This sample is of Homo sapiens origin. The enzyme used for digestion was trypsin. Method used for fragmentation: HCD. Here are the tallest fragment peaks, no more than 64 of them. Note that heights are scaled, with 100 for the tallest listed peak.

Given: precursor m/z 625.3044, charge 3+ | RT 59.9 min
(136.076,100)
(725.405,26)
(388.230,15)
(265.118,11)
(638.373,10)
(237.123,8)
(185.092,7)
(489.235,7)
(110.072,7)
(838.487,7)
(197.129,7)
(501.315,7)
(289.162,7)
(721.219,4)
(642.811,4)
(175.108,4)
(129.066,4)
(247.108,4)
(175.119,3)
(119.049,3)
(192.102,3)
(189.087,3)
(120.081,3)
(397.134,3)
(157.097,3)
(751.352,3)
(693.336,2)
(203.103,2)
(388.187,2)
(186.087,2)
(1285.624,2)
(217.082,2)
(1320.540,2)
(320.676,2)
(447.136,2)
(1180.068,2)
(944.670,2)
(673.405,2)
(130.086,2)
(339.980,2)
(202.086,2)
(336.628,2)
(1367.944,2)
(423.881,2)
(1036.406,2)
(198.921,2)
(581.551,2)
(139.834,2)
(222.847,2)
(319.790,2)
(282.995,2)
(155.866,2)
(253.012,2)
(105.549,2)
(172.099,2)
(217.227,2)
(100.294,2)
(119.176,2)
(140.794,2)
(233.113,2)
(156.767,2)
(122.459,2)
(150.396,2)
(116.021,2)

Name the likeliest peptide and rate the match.
(pyro)-QIYTTDSDEISHIVNR (firm, 99%)

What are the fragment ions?
H immonium = 110.07, Y immonium = 136.08, int(TT-CO) = 175.11, y1 = 175.12, int(TT-H2O) = 185.09, int(TD-CO) = 189.09, a2 = 197.13, int(TT) = 203.10, int(TD) = 217.08, int(YT-CO) = 237.12, int(YT-H2O) = 247.11, int(YT) = 265.12, y2 = 289.16, b3 = 388.19, y3 = 388.23, int(DSDE) = 447.14, b4 = 489.24, y4 = 501.32, y5 = 638.37, y11²⁺ = 642.81, y12²⁺ = 693.34, y6 = 725.41, y7 = 838.49, b9 = 1036.41

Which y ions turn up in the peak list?
y1, y2, y3, y4, y5, y6, y7, y11 and y12.

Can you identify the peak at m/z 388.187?
The peak at m/z 388.187 is b3: the first 3 residues (QIY), charge 1+.

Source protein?
Ewing's tumor-associated antigen 1 (ETAA1, Q9NY74), residues 124 to 139.